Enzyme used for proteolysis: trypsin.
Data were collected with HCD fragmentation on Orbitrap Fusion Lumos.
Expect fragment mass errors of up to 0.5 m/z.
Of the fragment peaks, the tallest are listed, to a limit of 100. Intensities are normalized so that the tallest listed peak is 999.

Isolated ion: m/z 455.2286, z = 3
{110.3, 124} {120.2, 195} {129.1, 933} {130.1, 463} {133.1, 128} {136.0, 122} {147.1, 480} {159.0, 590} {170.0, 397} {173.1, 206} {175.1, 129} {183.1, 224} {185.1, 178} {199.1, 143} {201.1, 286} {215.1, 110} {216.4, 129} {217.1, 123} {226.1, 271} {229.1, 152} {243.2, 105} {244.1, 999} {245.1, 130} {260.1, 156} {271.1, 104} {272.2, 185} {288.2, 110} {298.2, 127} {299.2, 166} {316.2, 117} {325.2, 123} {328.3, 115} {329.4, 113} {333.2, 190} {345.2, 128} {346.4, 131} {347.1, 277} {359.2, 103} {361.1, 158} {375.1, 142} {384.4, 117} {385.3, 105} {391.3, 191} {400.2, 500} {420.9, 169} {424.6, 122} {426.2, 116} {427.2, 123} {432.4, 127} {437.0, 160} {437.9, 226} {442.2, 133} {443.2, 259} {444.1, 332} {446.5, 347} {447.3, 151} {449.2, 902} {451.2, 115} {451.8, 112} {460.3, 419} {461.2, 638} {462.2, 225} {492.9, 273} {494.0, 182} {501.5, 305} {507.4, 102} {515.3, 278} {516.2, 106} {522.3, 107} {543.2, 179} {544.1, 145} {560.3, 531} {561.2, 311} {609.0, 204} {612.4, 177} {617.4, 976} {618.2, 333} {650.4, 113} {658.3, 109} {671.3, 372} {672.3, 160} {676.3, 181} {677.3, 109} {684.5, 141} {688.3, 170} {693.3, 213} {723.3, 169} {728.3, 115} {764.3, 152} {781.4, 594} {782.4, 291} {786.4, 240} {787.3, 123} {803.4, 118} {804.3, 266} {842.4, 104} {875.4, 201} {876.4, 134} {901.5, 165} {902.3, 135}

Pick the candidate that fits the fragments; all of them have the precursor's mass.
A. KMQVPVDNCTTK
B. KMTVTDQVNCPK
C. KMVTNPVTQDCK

KMTVTDQVNCPK, candidate B.

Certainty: secure
Fragment assignments: 129.1 (y1-H2O), 147.1 (y1), 226.1 (y2-H2O), 244.1 (y2), 260.1 (b2), 333.2 (a3), 347.1 (y3), 361.1 (b3), 442.2 (b4-H2O), 449.2 (precursor-H2O(3+)), 460.3 (b4), 461.2 (y4), 462.2 (y4 M+1), 543.2 (b5-H2O or y5-NH3), 560.3 (y5), 676.3 (b6), 688.3 (y6), 786.4 (b7-H2O or y7-NH3), 803.4 (y7), 804.3 (b7)